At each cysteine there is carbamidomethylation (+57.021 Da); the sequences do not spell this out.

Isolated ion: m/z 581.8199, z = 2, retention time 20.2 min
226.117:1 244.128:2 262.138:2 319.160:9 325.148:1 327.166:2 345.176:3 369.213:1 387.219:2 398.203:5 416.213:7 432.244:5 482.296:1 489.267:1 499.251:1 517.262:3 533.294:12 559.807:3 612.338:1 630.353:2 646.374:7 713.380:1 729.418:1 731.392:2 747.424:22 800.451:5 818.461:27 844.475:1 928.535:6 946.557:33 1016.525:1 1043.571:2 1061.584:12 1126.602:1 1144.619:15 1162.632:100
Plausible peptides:
1) TDKATLTIGDK	very strong
Chemical formula: C49H87N13O19
Error: +1.0 ppm
Matched intensity: 89%
Interpreted peaks:
244.128: y2-H2O
262.138: y2
319.160: y3
327.166: b3-H2O
345.176: b3
398.203: b4-H2O
416.213: b4
432.244: y4
489.267: a5
499.251: b5-H2O
517.262: b5
533.294: y5
612.338: b6-H2O
646.374: y6
713.380: b7-H2O
729.418: y7-H2O
731.392: b7
747.424: y7
800.451: y8-H2O
818.461: y8
844.475: b8
946.557: y9
1016.525: b10
1043.571: y10-H2O
1061.584: y10
1162.632: parent

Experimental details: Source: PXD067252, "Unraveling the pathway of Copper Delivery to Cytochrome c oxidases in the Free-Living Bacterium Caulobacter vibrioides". Source organism: Caulobacter vibrioides NA1000. The sample: strain: NA1000; material: whole cells. The protease used was trypsin. What were the spectra measured on? timsTOF Pro.